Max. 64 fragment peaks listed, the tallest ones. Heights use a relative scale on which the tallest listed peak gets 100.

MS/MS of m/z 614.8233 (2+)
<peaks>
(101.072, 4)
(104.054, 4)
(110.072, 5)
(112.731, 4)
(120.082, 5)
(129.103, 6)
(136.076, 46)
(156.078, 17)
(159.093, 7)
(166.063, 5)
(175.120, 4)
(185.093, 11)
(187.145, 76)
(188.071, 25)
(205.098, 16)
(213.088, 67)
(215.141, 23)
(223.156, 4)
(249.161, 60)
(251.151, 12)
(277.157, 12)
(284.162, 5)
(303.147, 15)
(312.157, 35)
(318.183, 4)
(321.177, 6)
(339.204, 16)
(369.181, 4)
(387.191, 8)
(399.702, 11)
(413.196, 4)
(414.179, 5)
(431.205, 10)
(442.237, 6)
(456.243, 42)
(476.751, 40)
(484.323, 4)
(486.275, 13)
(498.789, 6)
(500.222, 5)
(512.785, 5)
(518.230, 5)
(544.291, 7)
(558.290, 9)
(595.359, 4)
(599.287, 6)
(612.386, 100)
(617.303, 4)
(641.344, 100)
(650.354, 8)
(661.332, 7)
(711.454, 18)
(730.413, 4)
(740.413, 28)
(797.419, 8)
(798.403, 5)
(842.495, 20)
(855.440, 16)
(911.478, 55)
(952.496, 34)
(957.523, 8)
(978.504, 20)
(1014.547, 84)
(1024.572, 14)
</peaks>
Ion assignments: 101.072 Imm-Q; 110.072 Imm-H; 120.082 Imm-F; 136.076 Imm-Y; 156.078 y1; 249.161 a2; 277.157 b2; 303.147 y2; 312.157 internal PDV; 321.177 y5++; 339.204 internal PIQ; 413.196 y3-H2O; 414.179 y3-NH3; 431.205 y3; 476.751 y8++; 486.275 internal PIQF; 544.291 y4; 641.344 y5; 650.354 internal PDVPIQ; 740.413 y6; 855.440 y7; 952.496 y8
Leading candidate: YLPDVPIQFH
How sure: 99%
Calculated mass: 1227.6288 Da
Bond coverage: 8 of 9
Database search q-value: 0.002
Specificity: one end was not made by the enzyme
Stretches of unproven order: Y1-L2

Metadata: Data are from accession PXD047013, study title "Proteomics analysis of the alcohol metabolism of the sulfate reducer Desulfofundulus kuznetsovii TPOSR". The sample was sourced from Desulfofundulus sp. TPOSR. Conditions of this sample: strain: TPOSR (DSM 110707); genome: GCF_011393055.1; material: cells; time: mid-exponential phase. The peptides result from digestion with trypsin. Instrument = Orbitrap Exploris 480; fragmentation = HCD.